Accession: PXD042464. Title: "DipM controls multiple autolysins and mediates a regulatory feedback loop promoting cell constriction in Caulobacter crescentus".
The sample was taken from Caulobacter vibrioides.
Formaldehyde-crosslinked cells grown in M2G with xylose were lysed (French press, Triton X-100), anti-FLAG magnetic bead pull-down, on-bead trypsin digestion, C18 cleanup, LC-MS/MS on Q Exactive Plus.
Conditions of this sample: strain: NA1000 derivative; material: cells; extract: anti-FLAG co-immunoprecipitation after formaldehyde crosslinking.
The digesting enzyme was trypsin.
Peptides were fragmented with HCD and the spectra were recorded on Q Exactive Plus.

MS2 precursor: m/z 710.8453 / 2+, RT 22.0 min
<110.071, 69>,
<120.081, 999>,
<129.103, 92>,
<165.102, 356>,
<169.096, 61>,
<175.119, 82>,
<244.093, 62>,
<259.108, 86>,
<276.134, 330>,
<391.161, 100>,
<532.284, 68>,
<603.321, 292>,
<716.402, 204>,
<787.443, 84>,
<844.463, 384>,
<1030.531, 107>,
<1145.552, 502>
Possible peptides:
1) FQDGEGALASAQAR (prob. 99%)
Modified residues: none
Calculated monoisotopic mass: 1419.6743 Da
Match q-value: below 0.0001
Protein: DctA-YdbH superfamily protein (CCNA_03665, A0A0H3CCS4)
Species: Caulobacter vibrioides
Observed mass: 1419.676 Da
Matched peaks: 120.081 = imm. F | 175.119 = y1 | 244.093 = internal-QD | 259.108 = b2-NH3 | 276.134 = b2 | 391.161 = b3 | 532.284 = y5 | 603.321 = y6 | 716.402 = y7 | 787.443 = y8 | 844.463 = y9 | 1030.531 = y11 | 1145.552 = y12